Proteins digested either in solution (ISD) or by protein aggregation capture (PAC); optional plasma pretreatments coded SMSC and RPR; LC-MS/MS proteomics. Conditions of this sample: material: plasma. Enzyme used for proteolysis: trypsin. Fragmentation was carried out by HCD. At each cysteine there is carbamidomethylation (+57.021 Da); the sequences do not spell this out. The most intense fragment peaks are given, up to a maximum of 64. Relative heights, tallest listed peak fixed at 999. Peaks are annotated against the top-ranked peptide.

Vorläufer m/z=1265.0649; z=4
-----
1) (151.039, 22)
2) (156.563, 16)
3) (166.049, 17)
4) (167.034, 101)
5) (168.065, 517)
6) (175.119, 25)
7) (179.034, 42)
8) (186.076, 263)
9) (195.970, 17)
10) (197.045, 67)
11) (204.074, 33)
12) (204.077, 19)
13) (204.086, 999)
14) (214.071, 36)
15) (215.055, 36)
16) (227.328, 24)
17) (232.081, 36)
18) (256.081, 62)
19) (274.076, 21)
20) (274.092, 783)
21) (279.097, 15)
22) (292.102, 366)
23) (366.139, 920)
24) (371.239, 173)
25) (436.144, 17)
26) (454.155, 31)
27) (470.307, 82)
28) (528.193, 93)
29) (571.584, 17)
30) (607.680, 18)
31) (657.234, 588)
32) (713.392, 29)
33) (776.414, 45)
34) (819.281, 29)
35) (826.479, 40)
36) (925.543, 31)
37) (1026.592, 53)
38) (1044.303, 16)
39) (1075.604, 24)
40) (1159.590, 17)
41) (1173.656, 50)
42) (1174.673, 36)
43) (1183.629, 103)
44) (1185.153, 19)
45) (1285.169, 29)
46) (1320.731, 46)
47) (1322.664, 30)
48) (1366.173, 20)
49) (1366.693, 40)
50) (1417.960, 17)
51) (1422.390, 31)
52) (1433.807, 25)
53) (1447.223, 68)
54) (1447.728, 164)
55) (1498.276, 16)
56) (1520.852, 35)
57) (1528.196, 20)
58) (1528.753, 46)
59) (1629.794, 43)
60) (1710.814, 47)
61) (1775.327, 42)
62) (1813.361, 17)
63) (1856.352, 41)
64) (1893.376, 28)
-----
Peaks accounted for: {"y1+": 175.119, "y3+": 371.239, "y4+": 470.307, "y6+": 713.392, "y7+": 826.479, "y8+": 925.543, "y9+": 1026.592, "y10+": 1173.656, "y11+": 1320.731, "y12+": 1433.807, "y13+": 1520.852, "oxonium HexNAc-2H2O": 168.065, "oxonium HexNAc-H2O": 186.076, "oxonium HexNAc": 204.086, "oxonium NeuAc-H2O": 274.092, "oxonium NeuAc": 292.102, "oxonium HexHexNAc": 366.139, "oxonium Hex2HexNAc": 528.193, "oxonium HexHexNAcNeuAc": 657.234, "Y1++": 1183.629, "Y2++": 1285.169, "Y4++": 1447.223, "Y4++ iso1": 1447.728}
Top candidate: VSNQTLSLFFTVLQDVPVR with an N-glycan of about 2894 Da, composition not settled
Confidence: probable, 90%